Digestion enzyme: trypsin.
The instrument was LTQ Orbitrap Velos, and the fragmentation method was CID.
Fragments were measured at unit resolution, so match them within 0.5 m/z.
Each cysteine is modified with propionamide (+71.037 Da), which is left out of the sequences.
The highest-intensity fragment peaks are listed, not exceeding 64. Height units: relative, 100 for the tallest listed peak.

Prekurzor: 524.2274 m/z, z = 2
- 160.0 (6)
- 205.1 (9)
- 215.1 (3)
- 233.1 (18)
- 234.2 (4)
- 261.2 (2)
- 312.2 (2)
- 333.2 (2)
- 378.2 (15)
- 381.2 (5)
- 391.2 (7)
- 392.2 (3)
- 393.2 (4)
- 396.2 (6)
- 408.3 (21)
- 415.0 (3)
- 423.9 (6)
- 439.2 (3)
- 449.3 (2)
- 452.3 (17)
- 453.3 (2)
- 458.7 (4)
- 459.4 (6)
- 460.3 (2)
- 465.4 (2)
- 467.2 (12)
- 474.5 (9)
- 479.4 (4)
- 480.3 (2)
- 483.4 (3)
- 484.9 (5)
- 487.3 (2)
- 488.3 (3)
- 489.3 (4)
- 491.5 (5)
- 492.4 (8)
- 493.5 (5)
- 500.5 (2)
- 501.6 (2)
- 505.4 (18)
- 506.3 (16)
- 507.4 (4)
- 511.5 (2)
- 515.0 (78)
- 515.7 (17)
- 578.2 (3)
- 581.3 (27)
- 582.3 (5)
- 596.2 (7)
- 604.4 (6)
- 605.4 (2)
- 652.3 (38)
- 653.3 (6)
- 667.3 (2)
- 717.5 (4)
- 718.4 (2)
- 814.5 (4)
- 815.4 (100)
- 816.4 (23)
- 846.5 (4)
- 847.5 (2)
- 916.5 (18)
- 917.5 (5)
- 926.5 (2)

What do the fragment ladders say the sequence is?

The neutral mass of the precursor (m/z 524.2274, 2+) is 1046.440 Da.

We read the y series from the C-terminus, starting from water plus a proton (19.018):
y2 234.2: +215.2 = a gap (could be K/Q + S, or N + T, in either order)
y3 381.2: +147.0 = a mass that would fit F, or M(+15.99)
y4 452.3: +71.1 = A
y5 581.3: +129.0 = E
y6 652.3: +71.0 = A
y7 815.4: +163.1 = Y
y8 916.5: +101.1 = T
Spacing between the final y ion and MH+: 130.9 = M

b ions: N-terminus first, starting mass one proton (1.007):
b2 233.1: +232.1 = a gap (could be M + T, in either order)
b3 396.2: +163.1 = Y
b4 467.2: +71.0 = A
b5 596.2: +129.0 = E
b6 667.3: +71.1 = A
Subtract the last b ion from the whole peptide (MH+, less water): 362.1 = a gap (residues unknown)

Reading, N- to C-terminus: MTYAEA<gap 147.0><gap 215.2> (unresolved stretches are given as masses).

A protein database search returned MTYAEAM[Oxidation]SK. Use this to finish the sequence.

M[Oxidation] weighs 147.035, for the gap of 147.0.
SK weighs 215.127, for the gap of 215.2.
Peptide mass: 1046.441 Da (calculated).

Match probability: 99%
Assignments:
m/z 815.4: y7
m/z 515.0: precursor-H2O 2+
m/z 652.3: y6
m/z 581.3: y5
m/z 816.4: y7 iso1
m/z 408.3: y7 2+
m/z 916.5: y8
m/z 233.1: b2
m/z 452.3: y4
m/z 378.2: b3-H2O
m/z 467.2: b4
m/z 205.1: a2
m/z 596.2: b5
m/z 653.3: y6 iso1
m/z 396.2: b3
m/z 381.2: y3
m/z 582.3: y5 iso1
m/z 917.5: y8 iso1
m/z 234.2: y2
m/z 215.1: b2-H2O
m/z 578.2: b5-H2O
m/z 439.2: a4
m/z 667.3: b6
m/z 453.3: y4 iso1
m/z 449.3: b4-H2O